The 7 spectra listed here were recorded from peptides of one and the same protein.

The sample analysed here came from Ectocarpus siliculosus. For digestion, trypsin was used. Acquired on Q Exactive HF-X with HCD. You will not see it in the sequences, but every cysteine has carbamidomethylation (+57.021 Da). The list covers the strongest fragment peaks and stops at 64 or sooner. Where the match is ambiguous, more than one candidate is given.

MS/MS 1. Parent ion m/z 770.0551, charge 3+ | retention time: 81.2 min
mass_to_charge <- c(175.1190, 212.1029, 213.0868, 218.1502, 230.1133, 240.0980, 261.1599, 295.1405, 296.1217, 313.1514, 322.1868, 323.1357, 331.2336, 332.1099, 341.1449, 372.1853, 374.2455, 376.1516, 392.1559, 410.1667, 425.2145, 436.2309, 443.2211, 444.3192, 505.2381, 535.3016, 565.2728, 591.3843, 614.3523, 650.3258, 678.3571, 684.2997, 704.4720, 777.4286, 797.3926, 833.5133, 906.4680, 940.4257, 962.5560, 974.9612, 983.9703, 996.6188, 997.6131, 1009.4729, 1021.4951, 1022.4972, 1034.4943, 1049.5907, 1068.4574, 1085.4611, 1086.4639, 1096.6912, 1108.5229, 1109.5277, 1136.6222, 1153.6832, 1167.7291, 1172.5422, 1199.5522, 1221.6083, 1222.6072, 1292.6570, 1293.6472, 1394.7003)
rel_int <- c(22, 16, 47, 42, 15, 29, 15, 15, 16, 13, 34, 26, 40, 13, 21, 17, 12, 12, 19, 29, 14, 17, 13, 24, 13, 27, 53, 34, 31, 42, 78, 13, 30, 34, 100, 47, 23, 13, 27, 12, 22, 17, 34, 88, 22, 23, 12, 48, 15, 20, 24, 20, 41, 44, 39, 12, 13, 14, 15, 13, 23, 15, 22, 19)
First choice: IANHVDFPDYSSEELFIIAK
Conf.: 99%
Peak identities: y2 = 218.1502; y3 = 331.2336; internal LFI = 374.2455; internal PDY = 376.1516; b4 = 436.2309; y4 = 444.3192; b9^2 = 505.2381; b5 = 535.3016; y5 = 591.3843; b6 = 650.3258; y6 = 704.4720; b7 = 797.3926; y7 = 833.5133; y8 = 962.5560; b9 = 1009.4729; y9 = 1049.5907; y10 = 1136.6222; b10 = 1172.5422

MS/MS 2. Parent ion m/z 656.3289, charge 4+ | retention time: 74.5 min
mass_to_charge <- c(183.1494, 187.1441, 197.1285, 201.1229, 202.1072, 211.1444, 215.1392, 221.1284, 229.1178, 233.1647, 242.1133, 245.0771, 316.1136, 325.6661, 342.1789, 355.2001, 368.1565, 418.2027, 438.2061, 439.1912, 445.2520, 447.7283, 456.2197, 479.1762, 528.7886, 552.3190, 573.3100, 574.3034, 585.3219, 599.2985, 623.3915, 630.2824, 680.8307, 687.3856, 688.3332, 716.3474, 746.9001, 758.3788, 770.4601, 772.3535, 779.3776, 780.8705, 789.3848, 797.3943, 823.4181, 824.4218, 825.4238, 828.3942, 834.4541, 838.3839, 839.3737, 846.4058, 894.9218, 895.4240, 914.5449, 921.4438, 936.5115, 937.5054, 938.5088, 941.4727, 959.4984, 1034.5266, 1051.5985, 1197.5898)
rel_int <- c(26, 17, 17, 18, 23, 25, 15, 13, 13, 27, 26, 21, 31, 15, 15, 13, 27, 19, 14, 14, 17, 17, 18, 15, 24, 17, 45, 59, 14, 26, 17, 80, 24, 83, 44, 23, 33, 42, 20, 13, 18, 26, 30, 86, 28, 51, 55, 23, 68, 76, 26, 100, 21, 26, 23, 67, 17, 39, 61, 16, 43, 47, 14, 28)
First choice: KAM[Oxidation]GGLLFIDEAYYLYKPDNER
Conf.: 99%
Peak identities: internal DEA = 316.1136; y3 = 418.2027; internal DEAY = 479.1762; b6 = 574.3034; y9^2 = 599.2985; b7-CH4SO = 623.3915; y5 = 630.2824; y10^2 = 680.8307; b7 = 687.3856; y11^2 = 716.3474; y6 = 758.3788; b8-CH4SO = 770.4601; y12-NH3^2 = 772.3535; y12^2 = 780.8705; b8 = 834.4541; y13^2 = 838.3839; y14^2 = 894.9218; y14^2 M+1 = 895.4240; y7 = 921.4438; y8 = 1034.5266; y9 = 1197.5898

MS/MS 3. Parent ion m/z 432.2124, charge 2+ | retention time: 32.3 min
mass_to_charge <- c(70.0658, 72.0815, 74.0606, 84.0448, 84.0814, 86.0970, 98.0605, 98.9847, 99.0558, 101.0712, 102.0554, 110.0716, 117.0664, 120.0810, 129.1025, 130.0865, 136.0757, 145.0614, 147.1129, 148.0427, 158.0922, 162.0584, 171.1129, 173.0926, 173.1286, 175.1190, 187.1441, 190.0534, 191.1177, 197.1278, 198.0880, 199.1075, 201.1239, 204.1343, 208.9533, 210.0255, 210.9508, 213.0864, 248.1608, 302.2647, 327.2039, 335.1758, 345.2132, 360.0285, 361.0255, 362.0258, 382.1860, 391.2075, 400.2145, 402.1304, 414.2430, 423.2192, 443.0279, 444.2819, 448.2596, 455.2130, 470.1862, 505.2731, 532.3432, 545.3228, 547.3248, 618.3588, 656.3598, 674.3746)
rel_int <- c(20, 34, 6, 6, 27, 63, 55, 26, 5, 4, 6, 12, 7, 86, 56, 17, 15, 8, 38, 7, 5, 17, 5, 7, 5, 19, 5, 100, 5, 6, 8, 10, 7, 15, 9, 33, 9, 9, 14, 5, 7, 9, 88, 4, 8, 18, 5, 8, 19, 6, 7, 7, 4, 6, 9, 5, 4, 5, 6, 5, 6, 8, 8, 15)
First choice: [Acetyl]-M[Oxidation]ETVPTK
Conf.: 99%
Peak identities: immonium P = 70.0658; immonium V = 72.0815; immonium T = 74.0606; immonium E-H2O = 84.0448; immonium K-NH3 = 84.0814; immonium E = 102.0554; y1-H2O = 129.1025; y1-NH3 = 130.0865; y1 = 147.1129; a1 = 162.0584; b1 = 190.0534; y2 = 248.1608; y3-H2O = 327.2039; y3 = 345.2132; prec-CH4SO^2 = 400.2145; b3-H2O = 402.1304; y4 = 444.2819; b4-CH4SO = 455.2130; y6-H2O = 656.3598; y6 = 674.3746

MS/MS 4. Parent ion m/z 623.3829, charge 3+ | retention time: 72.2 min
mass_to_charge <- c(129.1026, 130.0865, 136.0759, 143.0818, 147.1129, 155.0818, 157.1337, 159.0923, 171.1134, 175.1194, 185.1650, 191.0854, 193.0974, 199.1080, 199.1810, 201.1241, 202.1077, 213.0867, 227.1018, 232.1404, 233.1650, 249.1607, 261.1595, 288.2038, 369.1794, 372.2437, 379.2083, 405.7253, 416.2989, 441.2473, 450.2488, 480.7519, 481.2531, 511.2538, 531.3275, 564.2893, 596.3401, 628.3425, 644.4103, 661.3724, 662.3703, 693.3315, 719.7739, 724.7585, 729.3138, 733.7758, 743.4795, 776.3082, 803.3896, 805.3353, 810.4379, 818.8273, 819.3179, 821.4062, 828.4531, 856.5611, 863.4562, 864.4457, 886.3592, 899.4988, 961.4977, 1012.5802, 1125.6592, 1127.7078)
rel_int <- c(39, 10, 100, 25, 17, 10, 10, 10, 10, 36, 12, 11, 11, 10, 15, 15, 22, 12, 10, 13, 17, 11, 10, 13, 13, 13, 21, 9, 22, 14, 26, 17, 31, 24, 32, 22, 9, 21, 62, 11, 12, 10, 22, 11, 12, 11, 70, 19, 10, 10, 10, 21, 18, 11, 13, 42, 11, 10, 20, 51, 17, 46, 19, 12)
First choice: TRIQEISALLVIDKLR
Conf.: 99%
Peak identities: y1 = 175.1194; y2 = 288.2038; y6^2 = 372.2437; b7-H2O^2 = 405.7253; y3 = 416.2989; b8-H2O^2 = 441.2473; b8^2 = 450.2488; y4 = 531.3275; b5 = 628.3425; y5 = 644.4103; y6 = 743.4795; b7 = 828.4531; y7 = 856.5611; b8 = 899.4988; b9 = 1012.5802; b10 = 1125.6592; y10 = 1127.7078

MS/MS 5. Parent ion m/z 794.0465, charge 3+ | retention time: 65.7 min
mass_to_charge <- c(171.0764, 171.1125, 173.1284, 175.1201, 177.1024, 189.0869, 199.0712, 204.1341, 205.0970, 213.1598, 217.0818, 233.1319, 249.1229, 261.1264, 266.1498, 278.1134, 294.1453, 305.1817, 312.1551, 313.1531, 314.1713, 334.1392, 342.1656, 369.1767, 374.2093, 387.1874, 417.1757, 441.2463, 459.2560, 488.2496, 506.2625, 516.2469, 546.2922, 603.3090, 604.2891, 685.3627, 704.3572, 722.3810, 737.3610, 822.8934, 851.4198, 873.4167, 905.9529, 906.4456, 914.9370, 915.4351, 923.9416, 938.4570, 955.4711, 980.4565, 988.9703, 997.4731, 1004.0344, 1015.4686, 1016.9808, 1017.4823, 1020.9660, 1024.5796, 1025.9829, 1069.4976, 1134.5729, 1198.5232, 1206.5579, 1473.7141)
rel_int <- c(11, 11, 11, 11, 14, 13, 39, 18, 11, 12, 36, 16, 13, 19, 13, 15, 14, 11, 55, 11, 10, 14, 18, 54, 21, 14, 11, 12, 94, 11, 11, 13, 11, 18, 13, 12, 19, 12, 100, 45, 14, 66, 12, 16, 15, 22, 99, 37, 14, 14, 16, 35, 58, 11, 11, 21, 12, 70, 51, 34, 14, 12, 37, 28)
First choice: ESLGFTTGNPGLHMSFTGSPGTGK
Conf.: 99%
Peak identities: internal LG = 171.1125; internal GF-CO = 177.1024; a2 = 189.0869; b2-H2O = 199.0712; y2 = 204.1341; internal GF = 205.0970; b2 = 217.0818; internal FT = 249.1229; y3 = 305.1817; b3-H2O = 312.1551; internal PGTG = 313.1531; b4-H2O = 369.1767; b4 = 387.1874; y5-H2O = 441.2463; y5 = 459.2560; b5-H2O = 516.2469; y6 = 546.2922; y7 = 603.3090; y8 = 704.3572; y15^2 = 737.3610; y17^2 = 822.8934; y9 = 851.4198; y18^2 = 873.4167; y19-H2O^2 = 914.9370; y19-NH3^2 = 915.4351; y19^2 = 923.9416; y10 = 938.4570; y20-NH3^2 = 988.9703; y20^2 = 997.4731; y21-H2O^2 = 1016.9808; y21-H2O^2 M+1 = 1017.4823; y21^2 = 1025.9829; y11 = 1069.4976; y12 = 1206.5579; y15 = 1473.7141

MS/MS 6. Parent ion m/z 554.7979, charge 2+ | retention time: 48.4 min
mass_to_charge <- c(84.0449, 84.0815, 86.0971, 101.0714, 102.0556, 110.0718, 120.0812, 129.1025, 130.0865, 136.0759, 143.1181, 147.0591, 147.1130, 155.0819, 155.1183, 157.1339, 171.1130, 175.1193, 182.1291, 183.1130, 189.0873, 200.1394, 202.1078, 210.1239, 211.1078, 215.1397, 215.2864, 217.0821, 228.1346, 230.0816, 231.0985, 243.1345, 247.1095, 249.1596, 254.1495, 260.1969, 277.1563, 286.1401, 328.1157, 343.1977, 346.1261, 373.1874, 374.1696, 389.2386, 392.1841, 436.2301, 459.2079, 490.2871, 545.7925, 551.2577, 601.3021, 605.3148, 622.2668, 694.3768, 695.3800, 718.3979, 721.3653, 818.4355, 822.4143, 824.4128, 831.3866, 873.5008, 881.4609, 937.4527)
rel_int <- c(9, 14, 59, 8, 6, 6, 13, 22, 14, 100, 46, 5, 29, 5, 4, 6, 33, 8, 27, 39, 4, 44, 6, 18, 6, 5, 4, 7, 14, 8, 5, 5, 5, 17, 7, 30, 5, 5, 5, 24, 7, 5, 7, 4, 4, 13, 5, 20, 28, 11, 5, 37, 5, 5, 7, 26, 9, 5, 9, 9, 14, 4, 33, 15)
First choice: QVYLDTEIK
Conf.: 99%
Peak identities: immonium E-H2O = 84.0449; immonium K-NH3 = 84.0815; immonium L/I = 86.0971; a1 = 101.0714; immonium E = 102.0556; y1-H2O = 129.1025; y1-NH3 = 130.0865; immonium Y = 136.0759; y1 = 147.1130; internal DT-CO = 189.0873; a2 = 200.1394; b2-H2O = 210.1239; b2-NH3 = 211.1078; internal EI-CO = 215.1397; internal DT = 217.0821; b2 = 228.1346; internal TE = 231.0985; internal EI = 243.1345; internal YL-CO = 249.1596; y2 = 260.1969; internal YL = 277.1563; internal DTE-H2O = 328.1157; internal DTE = 346.1261; b3-H2O = 373.1874; b3-NH3 = 374.1696; y3 = 389.2386; internal YLD = 392.1841; internal LDTE = 459.2079; y4 = 490.2871; prec-H2O^2 = 545.7925; b5-H2O = 601.3021; y5 = 605.3148; y6 = 718.3979; b7-H2O = 831.3866; y7 = 881.4609

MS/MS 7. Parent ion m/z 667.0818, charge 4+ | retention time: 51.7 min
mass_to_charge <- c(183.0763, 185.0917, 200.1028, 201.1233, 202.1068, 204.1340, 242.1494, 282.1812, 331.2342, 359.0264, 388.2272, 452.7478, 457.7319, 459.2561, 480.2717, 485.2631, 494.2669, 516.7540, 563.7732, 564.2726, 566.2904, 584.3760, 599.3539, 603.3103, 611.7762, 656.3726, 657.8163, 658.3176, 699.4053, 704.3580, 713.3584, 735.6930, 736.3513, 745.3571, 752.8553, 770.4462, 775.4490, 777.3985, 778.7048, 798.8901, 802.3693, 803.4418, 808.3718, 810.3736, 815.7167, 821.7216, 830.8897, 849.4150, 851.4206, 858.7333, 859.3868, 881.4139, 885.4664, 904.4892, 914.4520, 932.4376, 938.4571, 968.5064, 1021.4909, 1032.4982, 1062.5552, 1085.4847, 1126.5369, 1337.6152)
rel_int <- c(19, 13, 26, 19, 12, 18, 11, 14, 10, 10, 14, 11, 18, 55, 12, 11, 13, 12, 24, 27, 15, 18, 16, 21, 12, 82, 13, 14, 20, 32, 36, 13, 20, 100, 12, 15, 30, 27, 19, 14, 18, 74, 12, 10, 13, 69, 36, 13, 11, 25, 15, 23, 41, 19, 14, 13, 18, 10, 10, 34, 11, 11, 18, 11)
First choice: LRESLGFTTGNPGLHM[Oxidation]SFTGSPGTGK
Conf.: 99%
Peak identities: internal SP = 185.0917; internal SL = 201.1233; y2 = 204.1340; b8^2 = 452.7478; y5 = 459.2561; b9-H2O^2 = 494.2669; b5 = 599.3539; y7 = 603.3103; y12^2 = 611.7762; b6 = 656.3726; y8 = 704.3580; y15-CH4SO^2 = 713.3584; b21^3 = 736.3513; y15^2 = 745.3571; a7 = 775.4490; y17-CH4SO^2 = 798.8901; b7 = 803.4418; y17^2 = 830.8897; y18-CH4SO^2 = 849.4150; y9 = 851.4206; y18^2 = 881.4139; b8 = 904.4892; y10 = 938.4571; y11-CH4SO = 1021.4909; b10 = 1062.5552; y11 = 1085.4847

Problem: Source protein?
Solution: CbbX (cbbX, D1J7C8).

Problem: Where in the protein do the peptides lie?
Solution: METVPTK (1-7), QVYLDTEIK (22-30), TRIQEISALLVIDKLR (48-63), LRESLGFTTGNPGLHMSFTGSPGTGK (62-87), ESLGFTTGNPGLHMSFTGSPGTGK (64-87), KAMGGLLFIDEAYYLYKPDNER (135-156), IANHVDFPDYSSEELFIIAK (202-221).

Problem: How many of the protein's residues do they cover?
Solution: That is 98 of 303 residues, so 32%.